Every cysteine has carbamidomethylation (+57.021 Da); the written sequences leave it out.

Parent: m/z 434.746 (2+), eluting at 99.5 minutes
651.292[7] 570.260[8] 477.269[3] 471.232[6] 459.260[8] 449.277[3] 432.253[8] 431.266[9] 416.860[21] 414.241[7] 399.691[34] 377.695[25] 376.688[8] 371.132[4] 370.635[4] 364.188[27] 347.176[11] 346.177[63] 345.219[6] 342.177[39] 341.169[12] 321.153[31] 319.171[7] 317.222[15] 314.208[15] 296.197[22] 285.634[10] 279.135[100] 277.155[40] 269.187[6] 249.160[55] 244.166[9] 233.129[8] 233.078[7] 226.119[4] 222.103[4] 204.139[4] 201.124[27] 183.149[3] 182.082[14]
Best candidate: YLSLLPY (prob. 95%)
Mods: none
Monoisotopic mass: 867.4742 Da
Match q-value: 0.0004
Neutral mass: 867.477 Da
Specificity: one end was not made by the enzyme
Fragment matches: 279.135 (y2), 346.177 (b3-H2O), 249.160 (a2), 277.155 (b2), 364.188 (b3), 201.124 (internal LS), 296.197 (internal LSL-H2O), 314.208 (internal LSL), 182.082 (y1), 459.260 (b4-H2O), 477.269 (b4), 449.277 (a4)

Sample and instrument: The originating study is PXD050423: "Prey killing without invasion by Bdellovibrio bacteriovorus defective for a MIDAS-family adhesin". Conditions of this sample: organism: Escherichia coli prey with Bdellovibrio bacteriovorus predator; strain: B. bacteriovorus HD100 Δbd0875 on E. coli S17-1; material: empty bdelloplasts enriched by Percoll gradient; genotype: predator deletion of bd0875 (MIDAS adhesin). The proteins were cleaved with trypsin. How were the spectra acquired? On Q Exactive, using HCD.